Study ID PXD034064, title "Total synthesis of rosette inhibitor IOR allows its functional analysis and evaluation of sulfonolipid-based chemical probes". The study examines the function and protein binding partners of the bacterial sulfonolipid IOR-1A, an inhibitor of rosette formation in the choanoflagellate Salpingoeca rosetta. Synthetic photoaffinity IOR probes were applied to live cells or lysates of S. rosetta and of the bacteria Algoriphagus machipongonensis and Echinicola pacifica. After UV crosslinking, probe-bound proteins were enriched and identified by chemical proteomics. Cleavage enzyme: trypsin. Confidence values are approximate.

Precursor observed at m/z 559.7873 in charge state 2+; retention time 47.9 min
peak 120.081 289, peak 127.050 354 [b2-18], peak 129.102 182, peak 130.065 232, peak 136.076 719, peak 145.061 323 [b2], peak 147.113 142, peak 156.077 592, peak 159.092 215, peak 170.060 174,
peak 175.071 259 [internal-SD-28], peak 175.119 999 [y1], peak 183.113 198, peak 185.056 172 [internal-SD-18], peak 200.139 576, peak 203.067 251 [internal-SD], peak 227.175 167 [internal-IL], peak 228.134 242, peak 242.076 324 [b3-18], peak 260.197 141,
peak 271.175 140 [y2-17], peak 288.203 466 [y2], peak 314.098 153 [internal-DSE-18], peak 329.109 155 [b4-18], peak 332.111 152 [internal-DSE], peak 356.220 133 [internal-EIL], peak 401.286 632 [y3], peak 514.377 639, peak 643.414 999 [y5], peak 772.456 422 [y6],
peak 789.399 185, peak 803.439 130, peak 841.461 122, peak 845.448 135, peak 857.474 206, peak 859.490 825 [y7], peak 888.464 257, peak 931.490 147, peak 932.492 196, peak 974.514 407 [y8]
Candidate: GSDSEEILIR
Posterior probability: 99%
Runners-up: n/a
Calculated monoisotopic mass: 1117.5615 Da
Mass error: -1.3 ppm
Bonds covered: 7 of 9
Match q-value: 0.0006
Source protein: K Homology domain-containing protein (PTSG_00962, F2TY00)
Residues: 541-550
Observed mass: 1117.560 Da
Order not fixed by the main ion series: G1-S2, E6-I7